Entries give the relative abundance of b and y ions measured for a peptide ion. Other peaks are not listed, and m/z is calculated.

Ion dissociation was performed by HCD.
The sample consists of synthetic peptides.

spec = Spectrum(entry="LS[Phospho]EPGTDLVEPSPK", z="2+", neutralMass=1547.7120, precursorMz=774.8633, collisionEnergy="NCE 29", mz=np.array([1139.594, 1042.542, 985.520, 884.472, 769.445, 656.361, 570.301, 557.293, 428.250, 244.166, 147.113]), y=np.array([83, 17, 11, 16, 14, 12, 100, 22, 36, 16, 8]), ann=["y11", "y10", "y9", "y8", "y7", "y6", "y11++", "y5", "y4", "y2", "y1"])

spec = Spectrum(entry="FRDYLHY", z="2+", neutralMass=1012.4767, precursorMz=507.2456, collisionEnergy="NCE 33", mz=np.array([832.410, 710.314, 695.351, 595.287, 582.267, 432.224, 419.204, 416.709, 319.140, 304.177, 182.081]), y=np.array([8, 2, 100, 1, 22, 1, 8, 21, 25, 3, 10]), ann=["b6", "y5", "b5", "y4", "b4", "y3", "b3", "b6++", "y2", "b2", "y1"])

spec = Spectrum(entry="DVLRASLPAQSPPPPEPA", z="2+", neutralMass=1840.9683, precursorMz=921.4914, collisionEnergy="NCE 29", mz=np.array([1332.727, 1235.674, 1200.626, 1138.621, 1087.542, 1051.589, 923.531, 852.494, 828.441, 791.393, 763.920, 755.441, 715.394, 704.361, 666.867, 642.357, 618.341, 607.309, 569.814, 555.325, 510.256, 484.288, 413.203, 187.108]), y=np.array([4, 6, 1, 70, 18, 21, 6, 1, 2, 9, 1, 53, 2, 100, 6, 6, 3, 41, 4, 3, 38, 3, 4, 46]), ann=["b13", "b12", "y12", "b11", "y11", "b10", "b9", "b8", "b16++", "y8", "b15++", "b7", "b14++", "y7", "b13++", "b6", "b12++", "y6", "b11++", "b5", "y5", "b4", "y4", "y2"])

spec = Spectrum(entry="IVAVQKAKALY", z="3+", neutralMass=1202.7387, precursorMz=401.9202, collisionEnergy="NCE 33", mz=np.array([991.594, 920.556, 909.588, 821.488, 693.429, 565.334, 545.835, 496.300, 494.297, 460.782, 455.298, 411.248, 366.202, 347.218, 295.165, 284.197, 213.160, 182.081]), y=np.array([3, 9, 3, 22, 53, 29, 19, 40, 19, 21, 4, 12, 3, 2, 23, 6, 25, 100]), ann=["y9", "y8", "b9", "y7", "y6", "y5", "y10++", "y9++", "y4", "y8++", "b9++", "y7++", "y3", "y6++", "y2", "b3", "b2", "y1"])

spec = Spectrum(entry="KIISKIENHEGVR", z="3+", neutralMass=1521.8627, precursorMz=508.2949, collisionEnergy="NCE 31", mz=np.array([1168.607, 1081.575, 953.480, 840.396, 711.353, 697.891, 641.349, 597.310, 596.838, 584.807, 541.291, 532.317, 477.244, 460.251, 442.302, 420.702, 356.180, 355.270, 331.209, 299.159, 242.186, 175.119]), y=np.array([4, 3, 13, 18, 10, 43, 100, 8, 3, 48, 17, 5, 10, 12, 5, 3, 4, 3, 10, 7, 4, 16]), ann=["y10", "y9", "y8", "y7", "y6", "y12++", "y11++", "y5", "b10++", "y10++", "y9++", "b9++", "y8++", "y4", "b4", "y7++", "y6++", "b3", "y3", "y5++", "b2", "y1"])

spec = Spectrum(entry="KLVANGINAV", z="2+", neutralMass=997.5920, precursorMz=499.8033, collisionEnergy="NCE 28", mz=np.array([881.520, 810.483, 696.440, 658.352, 583.356, 526.335, 441.264, 412.292, 405.745, 348.724, 341.255, 303.166, 292.182, 263.671, 242.186, 189.123, 118.086]), y=np.array([58, 100, 62, 3, 45, 6, 35, 16, 16, 7, 28, 16, 5, 1, 7, 41, 42]), ann=["b9", "b8", "b7", "y7", "b6", "b5", "b9++", "b4", "b8++", "b7++", "b3", "y3", "b6++", "b5++", "b2", "y2", "y1"])

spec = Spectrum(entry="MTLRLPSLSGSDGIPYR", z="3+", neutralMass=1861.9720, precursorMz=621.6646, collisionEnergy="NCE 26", mz=np.array([1428.752, 1315.667, 1143.619, 1064.537, 1056.587, 999.566, 951.453, 912.534, 866.473, 864.421, 815.949, 807.400, 799.449, 759.407, 720.367, 714.879, 712.417, 658.337, 629.827, 624.815, 615.365, 605.341, 572.313, 548.319, 528.797, 502.281, 500.286, 476.230, 456.770, 435.235, 404.203, 400.228, 356.712, 338.182, 233.095, 218.121, 175.119]), y=np.array([1, 9, 1, 1, 7, 14, 35, 42, 23, 36, 19, 22, 28, 3, 29, 4, 1, 15, 6, 5, 16, 42, 5, 8, 7, 4, 18, 5, 10, 100, 1, 7, 3, 3, 9, 9, 5]), ann=["b14", "b13", "b11", "y10", "b10", "b9", "y9", "b8", "y16++", "y8", "y15++", "y7", "b7", "y14++", "y6", "b14++", "b6", "b13++", "b12++", "y12++", "b5", "y5", "b11++", "y4", "b10++", "b4", "b9++", "y9++", "b8++", "y3", "y7++", "b7++", "b6++", "y2", "b2", "y3++", "y1"])

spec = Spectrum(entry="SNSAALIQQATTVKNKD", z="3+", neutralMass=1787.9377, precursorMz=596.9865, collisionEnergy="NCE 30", mz=np.array([1245.680, 1132.596, 1004.537, 876.479, 805.441, 794.439, 750.923, 715.404, 707.388, 704.394, 679.886, 623.344, 603.346, 566.801, 504.278, 502.772, 431.188, 403.224, 376.183, 289.114, 262.140, 202.082, 134.045]), y=np.array([10, 24, 28, 38, 34, 79, 29, 100, 14, 23, 67, 86, 14, 39, 45, 15, 7, 8, 24, 28, 19, 99, 49]), ann=["y11", "y10", "y9", "y8", "y7", "y15++", "y14++", "y13++", "b14++", "y6", "y12++", "y11++", "y5", "y10++", "y4", "y9++", "b5", "y7++", "y3", "b3", "y2", "b2", "y1"])

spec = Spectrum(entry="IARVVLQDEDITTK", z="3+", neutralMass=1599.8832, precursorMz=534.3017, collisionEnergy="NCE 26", mz=np.array([1139.605, 1062.531, 949.447, 895.536, 821.389, 780.509, 744.407, 708.888, 706.362, 652.450, 577.319, 570.306, 539.366, 531.769, 475.227, 462.292, 448.272, 440.298, 411.198, 390.758, 349.208, 341.230, 326.729, 270.187, 248.160, 185.128, 147.113]), y=np.array([3, 5, 26, 6, 100, 14, 24, 10, 28, 74, 31, 3, 99, 4, 10, 13, 8, 10, 4, 15, 20, 7, 11, 15, 8, 3, 4]), ann=["b10", "y9", "y8", "b8", "y7", "b7", "y13++", "y12++", "y6", "b6", "y5", "b10++", "b5", "y9++", "y8++", "y4", "b8++", "b4", "y7++", "b7++", "y3", "b3", "b6++", "b5++", "y2", "b2", "y1"])

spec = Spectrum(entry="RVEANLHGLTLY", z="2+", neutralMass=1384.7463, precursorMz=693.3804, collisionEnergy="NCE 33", mz=np.array([990.548, 877.464, 820.442, 703.377, 683.383, 602.844, 570.299, 546.301, 495.778, 439.236, 410.725, 385.219, 295.165, 182.081]), y=np.array([6, 6, 23, 3, 35, 13, 9, 41, 43, 100, 33, 2, 6, 5]), ann=["b9", "b8", "b7", "y6", "b6", "b11++", "b5", "b10++", "b9++", "b8++", "b7++", "b3", "y2", "y1"])

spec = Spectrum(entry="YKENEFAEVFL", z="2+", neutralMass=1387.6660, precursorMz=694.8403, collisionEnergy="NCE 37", mz=np.array([1110.510, 1011.442, 882.399, 811.362, 664.294, 535.251, 421.208, 292.166, 279.170, 132.102]), y=np.array([18, 53, 27, 14, 17, 5, 9, 16, 100, 30]), ann=["b9", "b8", "b7", "b6", "b5", "b4", "b3", "b2", "y2", "y1"])

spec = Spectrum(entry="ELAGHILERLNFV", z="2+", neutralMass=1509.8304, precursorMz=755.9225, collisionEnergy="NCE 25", mz=np.array([1268.711, 1246.690, 1197.674, 1140.652, 1003.594, 890.509, 777.425, 734.420, 697.383, 648.383, 634.859, 623.849, 599.341, 570.830, 508.251, 379.198, 314.171, 265.155, 243.134]), y=np.array([15, 13, 16, 11, 61, 72, 25, 18, 100, 16, 63, 92, 30, 28, 60, 14, 11, 17, 21]), ann=["y11", "b11", "y10", "y9", "y8", "y7", "y6", "b7", "b12++", "y5", "y11++", "b11++", "y10++", "y9++", "b5", "y3", "b3", "y2", "b2"])

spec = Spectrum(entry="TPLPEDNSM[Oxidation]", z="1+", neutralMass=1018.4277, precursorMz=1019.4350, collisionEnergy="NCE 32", mz=np.array([918.387, 854.389, 821.335, 767.357, 708.250, 653.314, 611.198, 538.287, 482.155, 409.245, 367.128, 312.192, 253.085, 199.108, 166.053]), y=np.array([5, 8, 8, 5, 100, 11, 2, 9, 7, 8, 5, 19, 14, 23, 7]), ann=["y8", "b8", "y7", "b7", "y6", "b6", "y5", "b5", "y4", "b4", "y3", "b3", "y2", "b2", "y1"])

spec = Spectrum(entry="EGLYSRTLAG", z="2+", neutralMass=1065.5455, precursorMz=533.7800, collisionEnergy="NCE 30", mz=np.array([937.510, 920.484, 880.489, 807.400, 767.405, 706.352, 604.341, 517.309, 463.219, 460.745, 440.748, 404.203, 384.206, 300.155, 260.160, 187.071, 147.076]), y=np.array([6, 17, 13, 10, 100, 3, 84, 12, 3, 2, 2, 4, 10, 15, 2, 31, 38]), ann=["y9", "b8", "y8", "b7", "y7", "b6", "y6", "y5", "b4", "b8++", "y8++", "b7++", "y7++", "b3", "y3", "b2", "y2"])